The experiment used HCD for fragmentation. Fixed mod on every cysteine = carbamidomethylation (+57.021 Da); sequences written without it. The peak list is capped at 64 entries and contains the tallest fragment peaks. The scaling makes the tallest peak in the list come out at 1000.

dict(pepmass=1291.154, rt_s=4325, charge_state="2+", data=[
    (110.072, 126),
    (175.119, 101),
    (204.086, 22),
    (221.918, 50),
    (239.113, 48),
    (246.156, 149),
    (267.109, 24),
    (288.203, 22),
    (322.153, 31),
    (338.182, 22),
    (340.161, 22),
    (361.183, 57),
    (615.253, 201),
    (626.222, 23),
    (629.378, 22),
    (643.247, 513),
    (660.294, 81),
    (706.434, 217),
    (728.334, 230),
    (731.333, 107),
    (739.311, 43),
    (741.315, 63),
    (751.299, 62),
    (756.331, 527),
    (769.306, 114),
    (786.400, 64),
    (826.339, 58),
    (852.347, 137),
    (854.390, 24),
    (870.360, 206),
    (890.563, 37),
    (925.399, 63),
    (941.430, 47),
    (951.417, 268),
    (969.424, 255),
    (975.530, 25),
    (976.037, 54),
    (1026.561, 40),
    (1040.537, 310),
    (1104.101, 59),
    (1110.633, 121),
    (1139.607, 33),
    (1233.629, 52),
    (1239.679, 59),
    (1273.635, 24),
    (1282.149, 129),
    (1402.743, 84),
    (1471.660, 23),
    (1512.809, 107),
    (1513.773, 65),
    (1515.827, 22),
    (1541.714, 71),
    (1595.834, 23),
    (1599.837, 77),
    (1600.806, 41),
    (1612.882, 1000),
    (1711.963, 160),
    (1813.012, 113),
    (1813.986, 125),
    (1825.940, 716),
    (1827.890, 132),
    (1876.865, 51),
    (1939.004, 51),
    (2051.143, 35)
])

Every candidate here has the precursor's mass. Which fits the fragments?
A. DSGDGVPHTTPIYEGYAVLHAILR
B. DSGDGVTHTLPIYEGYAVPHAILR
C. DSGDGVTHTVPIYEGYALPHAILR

The answer is C. b and y ions that find a matching peak: 5 for A, 11 for B and 19 for C.

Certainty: 99%
Annotation:
- imm(H), 110.07
- y1+, 175.12
- internal-TH, 239.11
- y2+, 288.20
- internal-THT-H2O, 322.15
- internal-VTH, 338.18
- internal-THT, 340.16
- y6+, 706.43
- a8+, 741.32
- b8-H2O+, 751.30
- b8+, 769.31
- b9-H2O+, 852.35
- b9+, 870.36
- y8+, 890.56
- a10+, 941.43
- b10-H2O+, 951.42
- b10+, 969.42
- y17++, 975.53
- y17++ M+1, 976.04
- y20++, 1104.10
- y10+, 1110.63
- y23++, 1233.63
- y11+, 1239.68
- parent-H2O++, 1282.15
- y12+, 1402.74
- b14+, 1471.66
- y13+, 1515.83
- y14-NH3+, 1595.83
- y14+, 1612.88
- y15+, 1711.96
- y16+, 1813.01
- y18+, 2051.14